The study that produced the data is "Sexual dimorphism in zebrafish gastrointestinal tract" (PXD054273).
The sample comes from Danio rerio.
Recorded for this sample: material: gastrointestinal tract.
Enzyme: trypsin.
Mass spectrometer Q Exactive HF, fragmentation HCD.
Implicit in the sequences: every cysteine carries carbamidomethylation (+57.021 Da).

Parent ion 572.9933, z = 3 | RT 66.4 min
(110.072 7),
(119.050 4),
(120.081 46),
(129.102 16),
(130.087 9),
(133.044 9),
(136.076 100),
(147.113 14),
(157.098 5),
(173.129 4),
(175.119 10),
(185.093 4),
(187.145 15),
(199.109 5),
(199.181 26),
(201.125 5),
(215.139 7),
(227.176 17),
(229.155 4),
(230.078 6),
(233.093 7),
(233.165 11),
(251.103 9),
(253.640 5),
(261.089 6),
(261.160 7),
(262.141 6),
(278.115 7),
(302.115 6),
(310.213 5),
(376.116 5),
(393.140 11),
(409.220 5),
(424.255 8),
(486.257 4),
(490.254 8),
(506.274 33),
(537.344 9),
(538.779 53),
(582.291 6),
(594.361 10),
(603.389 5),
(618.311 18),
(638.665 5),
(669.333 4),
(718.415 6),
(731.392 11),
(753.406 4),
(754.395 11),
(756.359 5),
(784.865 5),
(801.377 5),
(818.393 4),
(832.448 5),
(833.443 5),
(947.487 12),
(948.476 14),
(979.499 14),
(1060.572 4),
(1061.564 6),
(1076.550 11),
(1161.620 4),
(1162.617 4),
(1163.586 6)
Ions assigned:
- 175.119: y1
- 753.406: y7
- 979.499: y9
- 490.254: y9^2
- 1076.550: y10
- 538.779: y10^2
- 1163.586: y11
- 582.291: y11^2
- 227.176: b2
- 199.181: a2
- 110.072: imm(H)
Leading candidate: LLLTLSPPEAAADLHR - 0.90
Chemical formula: C77H129N21O23
Protein match: Alpha-mannosidase (man2b1, A0A8M2BH83)
Protein positions: 827-842
Taxon: Danio rerio
Observed mass: 1715.958 Da
Residues whose order the peaks leave open: L3-L5, P8-E9, A10-H15